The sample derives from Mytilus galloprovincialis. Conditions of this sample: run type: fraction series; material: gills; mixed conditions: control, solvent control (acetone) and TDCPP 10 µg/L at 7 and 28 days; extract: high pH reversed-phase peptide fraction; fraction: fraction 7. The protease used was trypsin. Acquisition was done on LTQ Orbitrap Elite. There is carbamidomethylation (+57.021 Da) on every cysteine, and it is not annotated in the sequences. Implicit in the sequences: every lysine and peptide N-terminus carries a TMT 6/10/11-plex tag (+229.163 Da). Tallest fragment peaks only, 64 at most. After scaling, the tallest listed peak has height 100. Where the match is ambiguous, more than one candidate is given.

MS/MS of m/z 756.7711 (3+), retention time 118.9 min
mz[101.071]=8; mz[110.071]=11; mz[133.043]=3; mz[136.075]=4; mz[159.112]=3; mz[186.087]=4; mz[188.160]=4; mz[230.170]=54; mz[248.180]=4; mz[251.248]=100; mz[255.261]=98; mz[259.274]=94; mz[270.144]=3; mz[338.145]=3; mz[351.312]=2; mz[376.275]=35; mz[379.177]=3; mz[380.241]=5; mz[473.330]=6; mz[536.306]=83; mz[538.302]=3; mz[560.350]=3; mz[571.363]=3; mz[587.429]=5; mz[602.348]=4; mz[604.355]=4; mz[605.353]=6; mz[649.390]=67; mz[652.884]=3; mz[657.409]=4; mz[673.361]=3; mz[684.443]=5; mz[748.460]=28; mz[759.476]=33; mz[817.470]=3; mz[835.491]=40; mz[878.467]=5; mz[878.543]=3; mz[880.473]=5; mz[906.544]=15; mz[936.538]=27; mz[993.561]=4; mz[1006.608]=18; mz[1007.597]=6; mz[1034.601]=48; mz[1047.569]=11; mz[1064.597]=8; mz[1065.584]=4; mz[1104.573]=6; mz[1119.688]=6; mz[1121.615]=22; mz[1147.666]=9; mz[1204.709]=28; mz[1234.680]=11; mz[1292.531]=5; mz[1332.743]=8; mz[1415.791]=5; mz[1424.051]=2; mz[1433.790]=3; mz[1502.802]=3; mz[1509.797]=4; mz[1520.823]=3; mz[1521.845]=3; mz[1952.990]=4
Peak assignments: {"536.31": "y2", "649.39": "y3", "230.17": "whole tag", "1034.60": "b5", "835.49": "y5", "376.28": "y1", "759.48": "b3", "748.46": "y4", "1204.71": "b7", "936.54": "y6", "1121.62": "y8", "1006.61": "a5", "906.54": "b4", "1047.57": "y7-NH3", "1064.60": "y7", "101.07": "imm(Q)", "380.24": "b3^2", "587.43": "b1", "1415.79": "b9-H2O", "186.09": "internal GQ", "817.47": "y5-H2O", "133.04": "imm(C(cam))"}
Best hit: KGDFQLGQTSVICK - 99%
Molecular formula: C92[13C]12H173N22[15N]3O28S
Precursor mass error: -0.1 ppm
Intensity explained: 54%
Bonds covered: 12 of 13
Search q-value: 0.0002
Protein: Glutathione S-transferase (MGAL_10B047883, A0A8B6CJJ3)
Species: Mytilus galloprovincialis
Measured neutral mass: 2267.291 Da
Order not shown by the fragments: G2-D3